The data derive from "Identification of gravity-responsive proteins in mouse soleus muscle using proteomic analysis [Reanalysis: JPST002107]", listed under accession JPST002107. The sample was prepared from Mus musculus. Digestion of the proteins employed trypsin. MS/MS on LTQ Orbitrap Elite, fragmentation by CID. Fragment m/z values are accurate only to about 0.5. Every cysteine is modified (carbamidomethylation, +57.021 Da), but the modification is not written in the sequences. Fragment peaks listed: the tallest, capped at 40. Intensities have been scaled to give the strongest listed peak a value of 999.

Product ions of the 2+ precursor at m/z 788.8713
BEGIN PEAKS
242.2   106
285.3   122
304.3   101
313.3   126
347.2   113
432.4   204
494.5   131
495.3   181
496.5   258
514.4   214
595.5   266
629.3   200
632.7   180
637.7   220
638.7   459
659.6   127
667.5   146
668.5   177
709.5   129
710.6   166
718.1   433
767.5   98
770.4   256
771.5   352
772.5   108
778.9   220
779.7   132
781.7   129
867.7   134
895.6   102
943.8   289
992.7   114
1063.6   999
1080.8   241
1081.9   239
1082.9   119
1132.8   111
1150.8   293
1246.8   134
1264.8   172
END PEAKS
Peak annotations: b2 = 242.2, a3 = 285.3, y2 = 304.3, b3 = 313.3, y3 = 432.4, b5-H2O = 496.5, b5 = 514.4, y4 = 595.5, y12-H2O^2+ = 659.6, y12^2+ = 668.5, y5 = 710.6, y13^2+ = 718.1, y6 = 781.7, b9 = 867.7, y7 = 895.6, y9 = 1063.6, y10 = 1150.8, y11 = 1264.8
Call: (+43.01)-VVANSPANADYQER
Estimated confidence: highly likely
Next best: nothing close
Error: +0.2 ppm
Intensity explained: 50%
Bond coverage: 11 of 13
Precursor neutral mass: 1575.728 Da
Residues the ladder does not order: P6-A7, E13-R14